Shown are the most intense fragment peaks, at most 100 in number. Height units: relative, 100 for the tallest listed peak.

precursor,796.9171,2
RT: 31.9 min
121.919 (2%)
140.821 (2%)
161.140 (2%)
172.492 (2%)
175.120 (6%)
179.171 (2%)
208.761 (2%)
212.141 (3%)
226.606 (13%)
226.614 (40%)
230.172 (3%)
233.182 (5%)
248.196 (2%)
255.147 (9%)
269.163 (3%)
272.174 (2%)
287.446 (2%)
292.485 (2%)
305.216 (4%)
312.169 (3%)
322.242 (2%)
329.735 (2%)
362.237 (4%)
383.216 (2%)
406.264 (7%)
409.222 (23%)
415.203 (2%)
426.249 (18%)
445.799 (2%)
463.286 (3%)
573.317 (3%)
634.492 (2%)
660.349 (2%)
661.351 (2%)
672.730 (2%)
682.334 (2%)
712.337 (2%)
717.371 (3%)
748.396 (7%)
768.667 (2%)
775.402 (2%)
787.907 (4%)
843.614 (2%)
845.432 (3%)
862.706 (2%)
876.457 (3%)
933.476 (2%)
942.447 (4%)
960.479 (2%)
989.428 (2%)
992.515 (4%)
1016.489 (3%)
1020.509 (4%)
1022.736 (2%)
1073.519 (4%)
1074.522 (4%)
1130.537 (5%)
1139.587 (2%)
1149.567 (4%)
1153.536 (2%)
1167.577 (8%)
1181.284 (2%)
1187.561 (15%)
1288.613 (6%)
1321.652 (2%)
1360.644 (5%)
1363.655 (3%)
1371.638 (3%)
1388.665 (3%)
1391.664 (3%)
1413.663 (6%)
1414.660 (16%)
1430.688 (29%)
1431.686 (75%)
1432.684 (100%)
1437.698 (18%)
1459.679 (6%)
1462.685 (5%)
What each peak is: y1 +R 175.12; y2 +P 272.17; y4 +PG 426.25; y5 +F 573.32; y6 +S 660.35; y7 +G 717.37; y8 +Q 845.43; y10 +GN 1016.49; y11 +G 1073.52; y12 +G 1130.54; y13 +G 1187.56; b1 +(tmtpro)-T 406.26; b2 +G 463.29; b6 748.40; b7 +Q 876.46; b8 +G 933.48; b9 +S 1020.51; b10 +F 1167.58; b12 +PG 1321.65; y2-NH3 255.15; y3-NH3 312.17; y4-NH3 409.22; y9-NH3 942.45; b10-H2O 1149.57; a9 992.52; a10 1139.59; precursor-H2O(2+) 787.91; whole tag 305.22; y11 isotope 1074.52
Proposed sequence: (tmtpro)-TGGGGNQGSFPGPR (confidence 0.99)
Modified residues: a TMTpro tag on the N-terminus
Formula: C61[13C]7H106N20[15N]2O22
Precursor mass error: +10.6 ppm
Source protein: Leucine zipper putative tumor suppressor 3 (Lzts3, A2AHG0)
Position in protein: 89-102
Precursor neutral mass: 1591.820 Da

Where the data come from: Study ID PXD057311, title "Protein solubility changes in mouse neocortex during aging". The material is from Mus musculus. Neocortex tissue fractions run on short gels, in-gel trypsin digestion, TMT 18-plex labelling, pooling, basic pH reverse phase fractionation, nano C18 LC-MS/MS (90 min gradient) in data-dependent HCD mode on an Orbitrap. Recorded for this sample: run type: fraction series; material: neocortex; fraction: basic pH fraction 54. Digestion protease: trypsin. Note that the data were acquired on Orbitrap Exploris 480 with HCD fragmentation.